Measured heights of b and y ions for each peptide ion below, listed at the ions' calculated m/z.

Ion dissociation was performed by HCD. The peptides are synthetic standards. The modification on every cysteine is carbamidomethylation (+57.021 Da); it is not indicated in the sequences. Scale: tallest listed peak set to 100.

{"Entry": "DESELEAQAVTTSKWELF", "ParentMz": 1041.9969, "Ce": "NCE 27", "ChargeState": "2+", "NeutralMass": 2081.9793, "mzs": [166.09, 245.08, 279.17, 332.11, 461.15, 574.24, 594.29, 703.28, 722.39, 774.32, 809.42, 838.39, 902.37, 910.47, 959.46, 973.41, 1011.51, 1072.48, 1110.58, 1181.62, 1309.68, 1380.72], "intensities": [26.0, 35.0, 63.0, 16.0, 31.0, 24.0, 17.0, 28.0, 27.0, 34.0, 31.0, 15.0, 24.0, 25.0, 15.0, 61.0, 100.0, 35.0, 33.0, 27.0, 17.0, 28.0], "label": ["y1", "b2", "y2", "b3", "b4", "b5", "y4", "b6", "y5", "b7", "y6", "b15++", "b8", "y7", "b17++", "b9", "y8", "b10", "y9", "y10", "y11", "y12"]}

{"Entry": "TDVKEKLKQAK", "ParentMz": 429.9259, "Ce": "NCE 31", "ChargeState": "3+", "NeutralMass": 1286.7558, "mzs": [147.11, 217.08, 218.15, 287.15, 294.20, 316.15, 346.21, 422.77, 474.30, 486.81, 536.35, 571.33, 573.29, 587.39, 593.86, 701.38, 715.48, 844.53], "intensities": [48.9, 45.8, 8.5, 5.3, 7.4, 3.2, 9.6, 16.0, 13.8, 61.7, 100.0, 8.5, 5.3, 11.7, 59.6, 5.3, 9.6, 23.4], "label": ["y1", "b2", "y2", "b5++", "y5++", "b3", "y3", "y7++", "y4", "y8++", "y9++", "b10++", "b5", "y5", "y10++", "b6", "y6", "y7"]}

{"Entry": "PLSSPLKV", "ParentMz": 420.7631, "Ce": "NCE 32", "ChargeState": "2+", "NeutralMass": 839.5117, "mzs": [118.09, 211.14, 246.18, 298.18, 385.21, 456.32, 482.26, 543.35, 595.34, 630.38, 723.44, 743.47], "intensities": [29.0, 84.0, 100.0, 26.0, 47.0, 39.0, 12.0, 15.0, 13.0, 59.0, 9.0, 40.0], "label": ["y1", "b2", "y2", "b3", "b4", "y4", "b5", "y5", "b6", "y6", "b7", "y7"]}

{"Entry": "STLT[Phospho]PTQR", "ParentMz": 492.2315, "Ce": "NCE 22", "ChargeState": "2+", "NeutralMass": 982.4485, "mzs": [175.12, 189.09, 251.14, 302.17, 303.18, 398.19, 404.23, 448.72, 501.28, 682.29, 795.38, 809.34], "intensities": [14.0, 35.0, 3.0, 5.0, 3.0, 91.0, 5.0, 23.0, 100.0, 46.0, 61.0, 3.0], "label": ["y1", "b2", "y4++", "b3", "y2", "y6++", "y3", "y7++", "y4", "y5", "y6", "b7"]}

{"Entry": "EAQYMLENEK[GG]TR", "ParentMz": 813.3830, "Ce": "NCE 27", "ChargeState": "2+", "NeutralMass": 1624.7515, "mzs": [276.17, 329.15, 492.21, 518.30, 623.25, 647.35, 649.31, 713.34, 736.33, 761.39, 865.38, 890.43, 1003.52, 1134.56, 1297.62, 1425.68], "intensities": [8.0, 32.0, 20.0, 11.0, 10.0, 9.0, 9.0, 10.0, 8.0, 37.0, 6.0, 74.0, 100.0, 76.0, 60.0, 5.0], "label": ["y2", "b3", "b4", "y3", "b5", "y4", "y9++", "y10++", "b6", "y5", "b7", "y6", "y7", "y8", "y9", "y10"]}

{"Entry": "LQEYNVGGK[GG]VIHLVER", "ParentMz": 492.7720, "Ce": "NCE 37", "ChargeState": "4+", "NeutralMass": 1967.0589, "mzs": [175.12, 242.15, 304.16, 327.19, 369.89, 371.19, 383.73, 388.90, 403.23, 433.27, 516.31, 534.26, 554.34, 582.85, 611.36, 648.30, 653.37, 660.89, 717.91, 766.46, 865.53, 1107.66, 1164.68, 1221.71], "intensities": [30.0, 36.0, 15.0, 17.0, 5.0, 24.0, 5.0, 4.0, 35.0, 7.0, 59.0, 7.0, 31.0, 41.0, 80.0, 8.0, 100.0, 15.0, 4.0, 78.0, 53.0, 3.0, 3.0, 10.0], "label": ["y1", "b2", "y2", "y5++", "y8+++", "b3", "y6++", "y9+++", "y3", "y7++", "y4", "b4", "y8++", "y9++", "y10++", "b5", "y5", "y11++", "y12++", "y6", "y7", "y8", "y9", "y10"]}

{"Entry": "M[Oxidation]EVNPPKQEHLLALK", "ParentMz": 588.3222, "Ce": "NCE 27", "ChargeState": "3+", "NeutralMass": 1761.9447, "mzs": [147.11, 260.20, 277.09, 331.23, 347.73, 376.15, 444.32, 490.20, 557.40, 588.86, 603.78, 637.39, 660.32, 694.41, 716.87, 743.94, 752.38, 808.46, 823.50, 951.56, 1176.71], "intensities": [10.0, 5.0, 28.3, 5.0, 1.7, 26.7, 3.3, 11.7, 3.3, 11.7, 3.3, 100.0, 3.3, 45.0, 3.3, 31.7, 6.7, 10.0, 3.3, 3.3, 1.7], "label": ["y1", "y2", "b2", "y3", "y6++", "b3", "y4", "b4", "y5", "y10++", "b10++", "y11++", "b11++", "y12++", "b12++", "y13++", "b13++", "y14++", "y7", "y8", "y10"]}

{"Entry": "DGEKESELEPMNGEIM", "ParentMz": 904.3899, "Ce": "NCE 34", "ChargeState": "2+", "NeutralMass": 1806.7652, "mzs": [150.06, 173.06, 263.14, 302.10, 430.19, 449.21, 509.22, 557.75, 559.24, 563.25, 646.27, 694.29, 708.80, 773.32, 775.31, 791.34, 888.39, 920.39, 1017.44, 1114.49, 1245.53], "intensities": [32.0, 7.0, 73.0, 31.0, 16.0, 2.0, 2.0, 8.0, 46.0, 3.0, 18.0, 2.0, 18.0, 10.0, 36.0, 52.0, 40.0, 2.0, 100.0, 4.0, 12.0], "label": ["y1", "b2", "y2", "b3", "b4", "y4", "b9++", "b10++", "b5", "y5", "b6", "y6", "b13++", "b14++", "b7", "y7", "b8", "y8", "b9", "b10", "b11"]}

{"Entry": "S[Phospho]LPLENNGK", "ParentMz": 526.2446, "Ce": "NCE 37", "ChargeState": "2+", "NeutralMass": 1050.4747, "mzs": [147.11, 204.13, 318.18, 386.20, 432.22, 561.26, 674.35, 771.40], "intensities": [9.0, 9.0, 11.0, 100.0, 21.0, 57.0, 80.0, 66.0], "label": ["y1", "y2", "y3", "y7++", "y4", "y5", "y6", "y7"]}

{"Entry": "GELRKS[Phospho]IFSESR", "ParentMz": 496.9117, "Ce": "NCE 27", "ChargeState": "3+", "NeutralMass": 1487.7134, "mzs": [175.12, 187.07, 262.15, 313.15, 376.18, 391.19, 456.26, 478.23, 506.25, 517.24, 584.35, 595.29, 614.29, 625.29, 651.83, 738.38], "intensities": [6.0, 17.0, 31.0, 15.0, 7.0, 16.0, 6.0, 100.0, 6.0, 3.0, 60.0, 8.0, 4.0, 92.0, 29.0, 15.0], "label": ["y1", "b2", "y2", "y5++", "b6++", "y3", "b4", "y4", "b8++", "y8++", "b5", "y9++", "b10++", "y5", "y10++", "y6"]}

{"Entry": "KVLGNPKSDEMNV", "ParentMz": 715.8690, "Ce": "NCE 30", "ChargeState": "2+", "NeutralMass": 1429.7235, "mzs": [228.17, 232.13, 341.25, 512.32, 534.79, 600.31, 657.33, 737.47, 919.42, 939.53, 1068.57, 1090.48, 1199.61, 1203.57, 1302.64], "intensities": [53.3, 70.0, 45.0, 28.3, 15.0, 38.3, 100.0, 28.3, 75.0, 26.7, 28.3, 43.3, 70.0, 86.7, 21.7], "label": ["b2", "y2", "b3", "b5", "b10++", "b11++", "b12++", "b7", "y8", "b9", "b10", "y10", "b11", "y11", "y12"]}

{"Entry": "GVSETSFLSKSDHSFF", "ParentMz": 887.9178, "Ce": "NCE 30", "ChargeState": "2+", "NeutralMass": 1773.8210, "mzs": [157.10, 244.13, 474.22, 537.25, 688.33, 701.84, 731.84, 739.30, 805.38, 809.87, 867.40, 954.43, 1067.52, 1214.58, 1238.59, 1301.62, 1402.66], "intensities": [45.0, 50.0, 26.0, 37.0, 45.0, 24.0, 93.0, 20.0, 36.0, 51.0, 49.0, 100.0, 82.0, 46.0, 38.0, 59.0, 40.0], "label": ["b2", "b3", "b5", "y4", "b13++", "y12++", "b14++", "y6", "b15++", "y14++", "y7", "y8", "y9", "y10", "b12", "y11", "y12"]}

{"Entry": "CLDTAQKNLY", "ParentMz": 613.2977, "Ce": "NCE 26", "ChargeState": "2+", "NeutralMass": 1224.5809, "mzs": [182.08, 274.12, 295.17, 389.15, 409.20, 466.22, 490.20, 522.76, 537.30, 561.23, 665.36, 689.29, 736.40, 817.39, 837.45, 931.43, 952.47, 1044.51, 1065.56], "intensities": [79.0, 66.0, 28.0, 45.0, 14.0, 82.0, 15.0, 53.0, 32.0, 12.0, 21.0, 23.0, 28.0, 33.0, 30.0, 72.0, 100.0, 42.0, 4.0], "label": ["y1", "b2", "y2", "b3", "b7++", "b8++", "b4", "b9++", "y4", "b5", "y5", "b6", "y6", "b7", "y7", "b8", "y8", "b9", "y9"]}